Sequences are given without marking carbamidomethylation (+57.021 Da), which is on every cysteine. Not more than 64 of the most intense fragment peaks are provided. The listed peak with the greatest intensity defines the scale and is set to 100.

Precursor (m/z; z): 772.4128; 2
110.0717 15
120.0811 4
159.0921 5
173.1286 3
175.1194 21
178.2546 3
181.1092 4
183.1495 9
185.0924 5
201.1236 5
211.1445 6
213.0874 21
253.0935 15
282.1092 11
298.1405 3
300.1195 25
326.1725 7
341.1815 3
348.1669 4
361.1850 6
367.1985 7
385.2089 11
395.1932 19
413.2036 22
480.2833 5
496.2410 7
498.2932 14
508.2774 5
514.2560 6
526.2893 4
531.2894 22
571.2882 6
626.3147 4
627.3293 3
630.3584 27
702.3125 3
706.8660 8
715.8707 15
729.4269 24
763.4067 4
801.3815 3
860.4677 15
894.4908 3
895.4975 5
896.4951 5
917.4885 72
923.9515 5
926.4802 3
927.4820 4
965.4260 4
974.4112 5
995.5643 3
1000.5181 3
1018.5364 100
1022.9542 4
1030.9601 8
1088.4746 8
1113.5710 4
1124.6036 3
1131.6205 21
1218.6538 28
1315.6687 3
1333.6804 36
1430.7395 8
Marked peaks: y1 = 175.1194, y3 = 361.1850, y5 = 531.2894, y6 = 630.3584, y7 = 729.4269, y8 = 860.4677, y9 = 917.4885, y10 = 1018.5364, y11 = 1131.6205, y12 = 1218.6538, y13 = 1333.6804, y14 = 1430.7395, y14++ = 715.8707, b2 = 211.1445, b3 = 326.1725, b4 = 413.2036, b5 = 526.2893, y10-H2O = 1000.5181, y13-H2O = 1315.6687, y14-H2O++ = 706.8660, b4-H2O = 395.1932, b5-H2O = 508.2774, a2 = 183.1495, a4 = 385.2089, a5 = 498.2932, precursor-H2O++ = 763.4067, int SL-CO = 173.1286, int PD-CO = 185.0924, int SL = 201.1236, int PD = 213.0874, int PDS-H2O = 282.1092, int PDS = 300.1195
Candidate: LPDSLTGMVVGLADR - 0.99
PTMs: none
Calculated monoisotopic mass: 1542.8076 Da
Mass error: +2.2 ppm
Backbone bonds with an ion: 12 of 14
Measured neutral mass: 1542.811 Da

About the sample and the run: The sample originates from Moorella thermoacetica ATCC 39073. Experimental condition: strain: ATCC 39073. The enzyme used for digestion was trypsin. Spectra were recorded on Orbitrap Fusion Lumos using HCD fragmentation.